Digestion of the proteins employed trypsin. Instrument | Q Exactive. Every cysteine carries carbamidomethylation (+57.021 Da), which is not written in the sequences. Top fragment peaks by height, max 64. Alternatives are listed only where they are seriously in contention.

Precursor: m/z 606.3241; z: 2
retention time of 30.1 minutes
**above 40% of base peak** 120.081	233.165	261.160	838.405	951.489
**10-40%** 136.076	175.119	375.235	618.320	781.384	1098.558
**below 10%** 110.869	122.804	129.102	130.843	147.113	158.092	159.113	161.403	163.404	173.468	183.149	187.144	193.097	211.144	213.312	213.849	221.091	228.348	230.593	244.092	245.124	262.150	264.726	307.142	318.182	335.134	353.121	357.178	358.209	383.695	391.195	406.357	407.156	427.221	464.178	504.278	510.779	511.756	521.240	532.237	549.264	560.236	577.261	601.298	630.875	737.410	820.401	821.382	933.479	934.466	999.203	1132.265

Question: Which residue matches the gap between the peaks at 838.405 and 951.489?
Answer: The step is 113.084; leucine or isoleucine (L/I) has residue mass 113.084 and matches it.

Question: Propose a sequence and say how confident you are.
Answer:
1. IFLGYNEISR | 0.99

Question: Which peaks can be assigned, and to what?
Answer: {"175.119": "y1", "262.150": "y2", "375.235": "y3", "504.278": "y4", "618.320": "y5", "781.384": "y6", "391.195": "y6(2+)", "838.405": "y7", "951.489": "y8", "1098.558": "y9", "261.160": "b2", "158.092": "y1-NH3", "245.124": "y2-NH3", "358.209": "y3-NH3", "601.298": "y5-NH3", "821.382": "y7-NH3", "934.466": "y8-NH3", "933.479": "b8-NH3", "233.165": "a2", "193.097": "int GY-CO", "221.091": "int GY", "244.092": "int NE", "318.182": "int FLG", "335.134": "int GYN", "357.178": "int NEI", "407.156": "int YNE", "464.178": "int GYNE", "120.081": "imm F", "136.076": "imm Y"}

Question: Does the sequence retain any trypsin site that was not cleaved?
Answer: Zero.

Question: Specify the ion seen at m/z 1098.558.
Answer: m/z 1098.558 is due to y9, that is, the last 9 residues (FLGYNEISR), charge 1+.

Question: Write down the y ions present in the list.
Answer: y1, y2, y3, y4, y5, y6, y7, y8 and y9.

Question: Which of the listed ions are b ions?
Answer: b2.